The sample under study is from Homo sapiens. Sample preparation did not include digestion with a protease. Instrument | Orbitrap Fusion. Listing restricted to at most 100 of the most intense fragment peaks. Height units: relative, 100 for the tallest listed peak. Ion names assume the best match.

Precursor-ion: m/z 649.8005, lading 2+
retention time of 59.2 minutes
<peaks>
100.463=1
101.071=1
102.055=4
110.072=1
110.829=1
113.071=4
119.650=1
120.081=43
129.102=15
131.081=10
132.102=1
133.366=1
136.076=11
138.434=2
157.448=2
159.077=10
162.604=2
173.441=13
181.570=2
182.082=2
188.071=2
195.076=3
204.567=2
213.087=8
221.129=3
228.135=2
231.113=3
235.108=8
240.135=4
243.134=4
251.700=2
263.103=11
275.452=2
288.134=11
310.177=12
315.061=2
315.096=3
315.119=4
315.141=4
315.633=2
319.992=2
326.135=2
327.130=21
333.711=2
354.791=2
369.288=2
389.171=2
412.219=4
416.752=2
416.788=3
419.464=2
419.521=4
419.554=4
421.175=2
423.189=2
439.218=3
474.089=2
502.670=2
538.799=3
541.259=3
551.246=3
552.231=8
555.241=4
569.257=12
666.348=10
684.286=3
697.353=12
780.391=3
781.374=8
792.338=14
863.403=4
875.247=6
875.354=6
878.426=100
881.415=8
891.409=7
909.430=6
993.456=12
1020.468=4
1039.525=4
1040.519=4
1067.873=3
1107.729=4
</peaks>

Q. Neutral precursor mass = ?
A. 1297.586 Da = 2 × (m/z − 1.00728).

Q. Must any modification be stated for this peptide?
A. No, none.

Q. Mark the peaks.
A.
  102.055 immonium E
  120.081 immonium F
  131.081 a2
  136.076 immonium Y
  159.077 b2
  182.082 y1
  213.087 internal DP
  228.135 internal NL
  235.108 internal FD-CO
  243.134 internal LE
  263.103 internal FD
  288.134 b3-H2O
  310.177 y2
  327.130 internal PDN
  421.175 b4
  439.218 y3
  569.257 internal PDNLE
  666.348 y5
  697.353 internal PDNLEK
  781.374 y6
  878.426 y7
  993.456 y8

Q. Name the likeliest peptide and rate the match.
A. GTFDPDNLEKY
Chance of being right: 99%

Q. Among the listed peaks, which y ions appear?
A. y1, y2, y3, y5, y6, y7 and y8.